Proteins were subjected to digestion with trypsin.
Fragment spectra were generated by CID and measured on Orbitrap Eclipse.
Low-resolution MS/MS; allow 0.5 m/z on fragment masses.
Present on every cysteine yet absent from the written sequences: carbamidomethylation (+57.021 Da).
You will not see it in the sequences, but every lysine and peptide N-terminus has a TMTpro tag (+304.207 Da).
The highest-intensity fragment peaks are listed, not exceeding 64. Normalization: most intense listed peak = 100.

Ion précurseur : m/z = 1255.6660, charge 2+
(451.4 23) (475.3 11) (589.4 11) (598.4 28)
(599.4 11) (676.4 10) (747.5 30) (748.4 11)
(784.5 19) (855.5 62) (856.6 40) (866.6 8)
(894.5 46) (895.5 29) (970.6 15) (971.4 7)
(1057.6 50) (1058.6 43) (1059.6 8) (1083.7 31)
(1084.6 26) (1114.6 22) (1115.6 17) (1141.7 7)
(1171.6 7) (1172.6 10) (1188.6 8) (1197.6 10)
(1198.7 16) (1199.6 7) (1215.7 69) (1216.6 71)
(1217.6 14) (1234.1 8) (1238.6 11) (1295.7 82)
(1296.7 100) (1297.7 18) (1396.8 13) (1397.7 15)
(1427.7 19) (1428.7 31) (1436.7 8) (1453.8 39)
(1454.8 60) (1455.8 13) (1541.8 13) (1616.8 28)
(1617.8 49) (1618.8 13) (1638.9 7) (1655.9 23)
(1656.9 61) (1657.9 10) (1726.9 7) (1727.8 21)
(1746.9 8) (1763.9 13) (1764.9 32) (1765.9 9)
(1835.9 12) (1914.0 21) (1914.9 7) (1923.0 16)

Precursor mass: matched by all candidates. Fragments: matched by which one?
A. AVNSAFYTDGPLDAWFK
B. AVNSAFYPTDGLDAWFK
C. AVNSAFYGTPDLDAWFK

Option C: AVNSAFYGTPDLDAWFK.

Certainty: 99%
Ion assignments:
  451.4 y1
  475.3 b2
  589.4 b3
  598.4 y2
  599.4 y2 iso1
  676.4 b4
  747.5 b5
  748.4 b5 iso1
  784.5 y3
  855.5 y4
  856.6 y4 iso1
  866.6 a6
  894.5 b6
  895.5 b6 iso1
  970.6 y5
  971.4 y5 iso1
  1057.6 b7
  1058.6 b7 iso1
  1083.7 y6
  1084.6 y6 iso1
  1114.6 b8
  1115.6 b8 iso1
  1197.6 b9-H2O
  1198.7 y7
  1199.6 y7 iso1
  1215.7 b9
  1295.7 y8
  1396.8 y9
  1427.7 b11
  1436.7 y10-NH3
  1453.8 y10
  1616.8 y11
  1638.9 b13-NH3
  1655.9 b13
  1726.9 b14
  1746.9 y12-NH3
  1763.9 y12